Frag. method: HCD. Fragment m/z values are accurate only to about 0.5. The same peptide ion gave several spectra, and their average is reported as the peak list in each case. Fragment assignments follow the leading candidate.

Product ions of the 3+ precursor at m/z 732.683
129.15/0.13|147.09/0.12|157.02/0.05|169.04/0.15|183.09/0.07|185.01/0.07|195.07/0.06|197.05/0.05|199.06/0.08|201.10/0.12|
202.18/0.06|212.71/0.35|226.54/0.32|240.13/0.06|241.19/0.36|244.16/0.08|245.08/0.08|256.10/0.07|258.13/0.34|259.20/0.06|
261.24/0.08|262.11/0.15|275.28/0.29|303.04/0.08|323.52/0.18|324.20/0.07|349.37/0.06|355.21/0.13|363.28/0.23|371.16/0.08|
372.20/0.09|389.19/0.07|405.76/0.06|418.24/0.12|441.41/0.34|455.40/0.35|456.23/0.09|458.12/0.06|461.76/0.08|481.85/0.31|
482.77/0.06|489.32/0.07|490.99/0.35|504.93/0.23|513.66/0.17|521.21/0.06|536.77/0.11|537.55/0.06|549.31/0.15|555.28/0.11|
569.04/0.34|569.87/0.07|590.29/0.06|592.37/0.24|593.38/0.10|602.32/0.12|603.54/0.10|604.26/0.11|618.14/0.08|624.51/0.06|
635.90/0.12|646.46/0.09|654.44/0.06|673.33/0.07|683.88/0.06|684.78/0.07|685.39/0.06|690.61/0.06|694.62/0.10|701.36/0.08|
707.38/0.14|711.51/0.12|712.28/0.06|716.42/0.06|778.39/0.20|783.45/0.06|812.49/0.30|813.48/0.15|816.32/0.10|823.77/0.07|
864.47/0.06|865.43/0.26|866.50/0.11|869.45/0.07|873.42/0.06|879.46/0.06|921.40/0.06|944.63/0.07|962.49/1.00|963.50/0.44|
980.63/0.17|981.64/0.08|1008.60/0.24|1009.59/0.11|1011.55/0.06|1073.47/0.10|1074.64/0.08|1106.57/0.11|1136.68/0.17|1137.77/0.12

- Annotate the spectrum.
  147.09 [y1 +K], 262.11 [y2 +D], 418.24 [y4 +GV], 592.37 [y6 +SS], 707.38 [y7 +D], 778.39 [y8 +A], 865.43 [y9 +S], 962.49 [y10 +P], 481.85 [y10++], 258.13 [b2 +TR], 355.21 [b3 +P], 226.54 [b4++ +P], 549.31 [b5 +P], 275.28 [b5++], 646.46 [b6 +P], 372.20 [b7++ +P], 1106.57 [b10 +S(ph)PV], 129.15 [y1-H2O], 244.16 [y2-H2O], 1073.47 [y11-NH3], 240.13 [b2-H2O], 241.19 [b2-NH3], 812.49 [b8-H3PO4], 455.40 [b9-H3PO4++], 1008.60 [b10-H3PO4], 504.93 [b10-H3PO4++], 1136.68 [b11-H3PO4], 569.04 [b11-H3PO4++], 869.45 [b18-H3PO4++], 593.38 [y6 isotope], 813.48 [b8-H3PO4 isotope], 866.50 [y9 isotope], 963.50 [y10 isotope], 1009.59 [b10-H3PO4 isotope], 1074.64 [y11-NH3 isotope], 1137.77 [b11-H3PO4 isotope]

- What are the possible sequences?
  TRPPPPPS(ph)PVQPSADSSGVDK [near certain, 99%]

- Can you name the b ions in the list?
  b2, b3, b4, b5, b6, b7 and b10.